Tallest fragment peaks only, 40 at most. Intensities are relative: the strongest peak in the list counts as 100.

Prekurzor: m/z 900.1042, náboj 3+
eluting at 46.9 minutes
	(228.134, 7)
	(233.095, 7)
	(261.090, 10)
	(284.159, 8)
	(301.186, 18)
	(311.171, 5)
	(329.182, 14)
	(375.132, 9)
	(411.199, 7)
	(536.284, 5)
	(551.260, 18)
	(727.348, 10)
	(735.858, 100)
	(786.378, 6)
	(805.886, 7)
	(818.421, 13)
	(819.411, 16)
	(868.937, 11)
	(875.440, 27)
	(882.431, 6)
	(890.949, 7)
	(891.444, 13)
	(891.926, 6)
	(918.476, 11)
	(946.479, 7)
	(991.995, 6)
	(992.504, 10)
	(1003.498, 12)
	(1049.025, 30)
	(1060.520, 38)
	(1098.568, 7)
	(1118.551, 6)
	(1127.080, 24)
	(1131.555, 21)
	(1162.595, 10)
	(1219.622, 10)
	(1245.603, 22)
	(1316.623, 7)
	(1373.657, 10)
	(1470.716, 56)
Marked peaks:
301.186  y3
819.411  y15^2+
868.937  y16^2+
918.476  y17^2+
991.995  y18^2+
1049.025  y19^2+
1098.568  y20^2+
1127.080  y21^2+
1162.595  y22^2+
1219.622  y23^2+
261.090  b2
375.132  b3
284.159  y3-NH3
1118.551  y21-NH3^2+
233.095  a2
228.134  internal AGV
992.504  y18^2+ M+1
What it could be:
  MENAGVNFVVSGREQAQIHNTDGPK: 90%
Modified residues: none; Elemental formula: C113H180N36O39S; Monoisotopic mass: 2697.2929 Da; Mass error: -0.8 ppm; Matched intensity: 32%; Bonds covered: 10 of 24; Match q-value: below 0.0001; From protein: Trinucleotide repeat-containing gene 6B protein (Tnrc6b, Q8BKI2); Position in protein: 387-411; Species: Mus musculus; Neutral mass: 2697.291 Da

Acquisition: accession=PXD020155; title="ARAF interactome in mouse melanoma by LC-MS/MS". Organism: Mus musculus. Experimental condition: strain: NRAS-mutated mouse melanoma cells; material: cultured melanoma cells; medium: HAM F-12 with 10% fetal bovine serum; extract: anti-ARAF immunoprecipitation, on-bead tryptic digest. Proteins were digested with trypsin. Run on Q Exactive HF-X, fragmented with HCD.